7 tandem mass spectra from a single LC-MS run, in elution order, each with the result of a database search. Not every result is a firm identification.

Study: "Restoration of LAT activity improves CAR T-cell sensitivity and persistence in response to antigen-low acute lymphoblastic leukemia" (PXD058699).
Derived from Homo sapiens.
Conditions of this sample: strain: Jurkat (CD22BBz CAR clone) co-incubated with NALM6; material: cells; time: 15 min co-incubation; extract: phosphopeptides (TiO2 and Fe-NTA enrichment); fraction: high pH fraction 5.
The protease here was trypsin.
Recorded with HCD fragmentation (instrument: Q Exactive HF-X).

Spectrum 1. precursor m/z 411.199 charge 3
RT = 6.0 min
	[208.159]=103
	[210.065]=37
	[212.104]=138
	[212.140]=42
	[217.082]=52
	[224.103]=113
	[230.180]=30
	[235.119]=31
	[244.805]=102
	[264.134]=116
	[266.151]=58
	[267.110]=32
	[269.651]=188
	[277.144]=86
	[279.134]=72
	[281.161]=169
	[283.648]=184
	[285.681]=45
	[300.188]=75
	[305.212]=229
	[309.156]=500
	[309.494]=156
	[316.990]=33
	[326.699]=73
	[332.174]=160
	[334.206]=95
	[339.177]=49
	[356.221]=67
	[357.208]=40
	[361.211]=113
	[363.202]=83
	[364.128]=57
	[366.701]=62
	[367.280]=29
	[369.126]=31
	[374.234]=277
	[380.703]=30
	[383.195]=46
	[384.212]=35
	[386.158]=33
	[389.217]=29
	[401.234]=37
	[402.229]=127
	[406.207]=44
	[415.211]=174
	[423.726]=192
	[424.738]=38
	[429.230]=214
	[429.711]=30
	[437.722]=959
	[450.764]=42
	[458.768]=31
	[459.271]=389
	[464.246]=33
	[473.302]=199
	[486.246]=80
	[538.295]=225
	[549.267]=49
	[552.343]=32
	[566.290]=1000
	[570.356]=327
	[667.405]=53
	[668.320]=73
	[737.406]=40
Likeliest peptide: EMNPPSPSNPR(+6) (confidence 0.35)
Annotated peaks:
ion	m/z
y(6)^2	332.174
y(7)^2	380.703
y(8)^2	429.230
y(9)^2	486.246

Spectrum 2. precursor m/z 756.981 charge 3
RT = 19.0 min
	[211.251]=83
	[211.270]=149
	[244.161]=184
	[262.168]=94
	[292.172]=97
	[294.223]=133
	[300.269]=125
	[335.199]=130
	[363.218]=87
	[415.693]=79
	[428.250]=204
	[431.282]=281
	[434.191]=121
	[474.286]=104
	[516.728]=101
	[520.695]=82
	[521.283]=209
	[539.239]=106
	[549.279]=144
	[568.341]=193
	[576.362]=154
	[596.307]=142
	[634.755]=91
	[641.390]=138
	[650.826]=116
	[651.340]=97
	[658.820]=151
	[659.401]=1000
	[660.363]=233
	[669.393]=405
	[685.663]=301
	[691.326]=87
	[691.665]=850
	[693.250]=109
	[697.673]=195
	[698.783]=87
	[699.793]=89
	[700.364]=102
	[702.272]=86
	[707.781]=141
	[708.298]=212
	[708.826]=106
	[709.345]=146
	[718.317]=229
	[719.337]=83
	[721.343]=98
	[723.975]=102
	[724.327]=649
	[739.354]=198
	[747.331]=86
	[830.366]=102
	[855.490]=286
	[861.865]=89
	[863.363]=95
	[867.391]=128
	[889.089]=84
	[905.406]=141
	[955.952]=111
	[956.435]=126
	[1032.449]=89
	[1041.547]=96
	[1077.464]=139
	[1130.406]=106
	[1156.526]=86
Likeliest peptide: R(+6)EEQT(ph)DT(ph)SDGESVTHHIR(+6) (confidence 0.50); alternatively R(+6)EEQT(ph)DTS(ph)DGESVTHHIR(+6) (confidence 0.50)
Annotated peaks (top candidate):
ion	m/z
y(2)	294.223
y(3)	431.282
y(4)	568.341
y(5)	669.393
y(5)^2	335.199
y(7)	855.490
y(7)^2	428.250
y(9)	1041.547
y(9)^2	521.283
b(2)	292.172
b(4)	549.279
y(13)-H3PO4^2	721.343
b(6)-H3PO4	747.331
b(9)-H3PO4	1130.406
parent-H3PO4^3	724.327

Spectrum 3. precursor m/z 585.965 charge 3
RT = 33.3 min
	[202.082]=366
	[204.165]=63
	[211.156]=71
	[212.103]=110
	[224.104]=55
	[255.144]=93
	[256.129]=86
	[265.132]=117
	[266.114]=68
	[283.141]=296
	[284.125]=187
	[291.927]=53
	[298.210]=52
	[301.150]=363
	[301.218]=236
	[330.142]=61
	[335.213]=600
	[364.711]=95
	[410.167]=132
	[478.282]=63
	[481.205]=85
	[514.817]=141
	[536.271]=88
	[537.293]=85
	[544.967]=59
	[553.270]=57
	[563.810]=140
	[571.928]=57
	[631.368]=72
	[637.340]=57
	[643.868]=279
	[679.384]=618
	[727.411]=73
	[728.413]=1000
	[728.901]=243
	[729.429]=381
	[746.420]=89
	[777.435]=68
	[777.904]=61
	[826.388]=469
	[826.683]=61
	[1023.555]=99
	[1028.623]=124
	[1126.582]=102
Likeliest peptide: NSVAGSNPAK(+4)PGLGS(ph)PGR(+6) (confidence 0.90)
Annotated peaks:
ion	m/z
y(3)	335.213
y(8)	826.388
y(11)^2	563.810
y(16)^2	777.904
b(2)	202.082
b(3)	301.150
y(7)-H3PO4	631.368
y(8)-H3PO4	728.413
y(8)-H3PO4^2	364.711
y(11)-H3PO4	1028.623
y(11)-H3PO4^2	514.817
y(14)-H3PO4^2	643.868
y(15)-H3PO4^2	679.384
b(3)-H2O	283.141
b(3)-NH3	284.125
internal AK(+4)	204.165
internal NP	212.103
internal PAK(+4)	301.218
internal AGSN	330.142

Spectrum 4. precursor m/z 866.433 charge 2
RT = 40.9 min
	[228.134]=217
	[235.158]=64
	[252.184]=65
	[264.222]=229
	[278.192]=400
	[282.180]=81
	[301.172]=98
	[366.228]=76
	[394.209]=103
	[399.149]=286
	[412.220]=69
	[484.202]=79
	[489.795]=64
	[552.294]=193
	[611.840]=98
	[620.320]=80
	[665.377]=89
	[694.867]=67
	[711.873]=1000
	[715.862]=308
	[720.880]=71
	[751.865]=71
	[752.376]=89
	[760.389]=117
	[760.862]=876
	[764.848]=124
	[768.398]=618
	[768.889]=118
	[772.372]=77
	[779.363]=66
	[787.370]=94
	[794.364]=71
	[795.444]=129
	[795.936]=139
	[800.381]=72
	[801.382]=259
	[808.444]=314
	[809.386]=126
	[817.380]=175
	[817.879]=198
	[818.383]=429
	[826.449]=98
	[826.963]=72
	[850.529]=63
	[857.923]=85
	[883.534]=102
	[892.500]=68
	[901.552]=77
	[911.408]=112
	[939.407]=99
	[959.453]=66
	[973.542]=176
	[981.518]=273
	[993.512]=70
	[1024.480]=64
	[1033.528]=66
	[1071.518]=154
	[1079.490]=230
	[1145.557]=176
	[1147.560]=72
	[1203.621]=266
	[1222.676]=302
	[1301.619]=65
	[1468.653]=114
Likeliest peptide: no peptide assigned

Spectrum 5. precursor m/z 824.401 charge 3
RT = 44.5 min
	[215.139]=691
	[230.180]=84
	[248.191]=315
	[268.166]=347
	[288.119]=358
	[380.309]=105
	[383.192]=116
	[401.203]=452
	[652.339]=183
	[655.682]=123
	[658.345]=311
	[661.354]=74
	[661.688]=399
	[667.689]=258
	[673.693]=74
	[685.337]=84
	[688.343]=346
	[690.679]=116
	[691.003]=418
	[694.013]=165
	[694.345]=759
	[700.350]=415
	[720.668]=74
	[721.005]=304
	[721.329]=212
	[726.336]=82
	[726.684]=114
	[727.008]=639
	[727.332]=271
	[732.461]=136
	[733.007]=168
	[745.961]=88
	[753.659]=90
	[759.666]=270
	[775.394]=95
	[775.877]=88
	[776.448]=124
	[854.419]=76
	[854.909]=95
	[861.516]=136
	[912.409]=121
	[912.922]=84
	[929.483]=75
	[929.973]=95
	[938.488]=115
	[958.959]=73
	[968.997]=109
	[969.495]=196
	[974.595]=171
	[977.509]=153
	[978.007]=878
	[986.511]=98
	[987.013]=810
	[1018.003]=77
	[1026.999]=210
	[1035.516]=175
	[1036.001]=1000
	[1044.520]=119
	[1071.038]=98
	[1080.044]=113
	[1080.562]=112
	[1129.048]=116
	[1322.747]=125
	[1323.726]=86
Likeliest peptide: LTADPGGSSETSS(ph)QVLENHTK(+4)PK(+4) (confidence 0.35); alternatively LTADPGGSSETS(ph)SQVLENHTK(+4)PK(+4) (confidence 0.20); alternatively LTADPGGSSET(ph)SSQVLENHTK(+4)PK(+4) (confidence 0.10); alternatively LTADPGGSS(ph)ETSSQVLENHTK(+4)PK(+4) (confidence 0.10)
Annotated peaks (top candidate):
ion	m/z
y(2)	248.191
y(3)	380.309
y(6)	732.461
y(7)	861.516
y(8)	974.595
y(17)^2	958.959
y(19)^2	1036.001
y(21)^2	1129.048
b(2)	215.139
b(4)	401.203
y(2)-H2O	230.180
y(18)-H3PO4^2	938.488
y(19)-H3PO4^2	987.013
y(19)-H2O^2	1026.999
y(20)-H3PO4^2	1044.520
y(21)-H3PO4^2	1080.044
b(3)-H2O	268.166
b(4)-H2O	383.192
internal TAD	288.119

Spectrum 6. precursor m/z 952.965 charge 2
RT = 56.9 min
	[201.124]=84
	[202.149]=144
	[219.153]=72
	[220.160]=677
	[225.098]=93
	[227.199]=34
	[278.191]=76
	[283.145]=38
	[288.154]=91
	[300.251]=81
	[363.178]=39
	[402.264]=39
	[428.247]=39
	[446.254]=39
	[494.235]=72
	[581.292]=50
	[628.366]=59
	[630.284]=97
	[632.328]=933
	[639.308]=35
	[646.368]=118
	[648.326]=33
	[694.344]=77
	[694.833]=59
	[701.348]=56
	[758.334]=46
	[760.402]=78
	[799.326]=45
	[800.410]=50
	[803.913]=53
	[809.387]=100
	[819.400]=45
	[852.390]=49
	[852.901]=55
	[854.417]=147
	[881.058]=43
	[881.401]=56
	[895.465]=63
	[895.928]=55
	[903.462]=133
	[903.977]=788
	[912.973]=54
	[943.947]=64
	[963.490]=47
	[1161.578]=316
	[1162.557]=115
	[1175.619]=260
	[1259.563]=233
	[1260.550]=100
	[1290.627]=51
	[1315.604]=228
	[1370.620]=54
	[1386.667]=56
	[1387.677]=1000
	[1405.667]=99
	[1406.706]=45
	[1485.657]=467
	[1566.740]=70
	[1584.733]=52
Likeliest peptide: SLSK(+4)PEPTYVS(ph)PPC(cam)PR(+6) (confidence 0.99)
Annotated peaks:
ion	m/z
y(2)	278.191
y(5)	632.328
y(6)	799.326
y(10)	1259.563
y(10)^2	630.284
y(12)	1485.657
y(13)^2	809.387
y(14)^2	852.901
b(2)	201.124
b(3)	288.154
b(6)	646.368
y(6)-H3PO4	701.348
y(7)-H3PO4	800.410
y(8)-H3PO4	963.490
y(10)-H3PO4	1161.578
y(10)-H3PO4^2	581.292
y(11)-H3PO4	1290.627
y(12)-H3PO4	1387.677
y(12)-H3PO4^2	694.344
y(13)-H3PO4^2	760.402
y(14)-H3PO4^2	803.913
b(4)-H2O	402.264
b(6)-H2O	628.366
b(11)-H3PO4	1175.619
parent-H3PO4^2	903.977
parent-H2O^2	943.947
internal SK(+4)-H2O	202.149
internal SK(+4)	220.160
internal SK(+4)PE	446.254

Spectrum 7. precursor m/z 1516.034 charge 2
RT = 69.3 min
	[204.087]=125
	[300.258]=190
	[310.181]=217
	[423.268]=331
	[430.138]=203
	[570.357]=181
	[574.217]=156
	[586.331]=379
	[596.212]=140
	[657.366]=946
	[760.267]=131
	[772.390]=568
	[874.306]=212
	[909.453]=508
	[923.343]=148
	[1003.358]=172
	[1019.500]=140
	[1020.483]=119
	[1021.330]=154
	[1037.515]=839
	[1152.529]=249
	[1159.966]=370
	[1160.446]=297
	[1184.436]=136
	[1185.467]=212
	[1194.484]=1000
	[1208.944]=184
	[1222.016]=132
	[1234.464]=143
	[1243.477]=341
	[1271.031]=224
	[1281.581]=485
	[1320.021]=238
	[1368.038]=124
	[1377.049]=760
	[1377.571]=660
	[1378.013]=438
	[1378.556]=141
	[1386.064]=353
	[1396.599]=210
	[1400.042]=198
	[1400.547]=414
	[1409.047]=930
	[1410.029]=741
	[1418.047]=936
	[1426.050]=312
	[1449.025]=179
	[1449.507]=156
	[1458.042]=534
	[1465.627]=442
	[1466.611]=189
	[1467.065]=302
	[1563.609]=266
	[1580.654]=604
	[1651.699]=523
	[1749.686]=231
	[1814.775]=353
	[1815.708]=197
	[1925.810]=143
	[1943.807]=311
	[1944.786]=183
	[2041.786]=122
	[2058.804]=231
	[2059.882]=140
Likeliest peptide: EGM(ox)NPS(ph)YDEYADS(ph)DEDQHDAYLER(+6) (confidence 0.99)
Annotated peaks:
ion	m/z
y(2)	310.181
y(3)	423.268
y(4)	586.331
y(5)	657.366
y(6)	772.390
y(7)	909.453
y(8)	1037.515
y(9)	1152.529
y(10)	1281.581
y(11)	1396.599
y(12)	1563.609
y(14)	1749.686
y(16)	2041.786
y(18)^2	1160.446
y(8)-H2O	1019.500
y(8)-NH3	1020.483
y(12)-H3PO4	1465.627
y(13)-H3PO4	1580.654
y(14)-H3PO4	1651.699
y(15)-H3PO4	1814.775
y(16)-H3PO4	1943.807
y(17)-H3PO4	2058.804
y(20)-H3PO4^2	1243.477
b(4)-H2O	430.138
b(10)-H3PO4	1184.436
parent-H3PO4^2	1467.065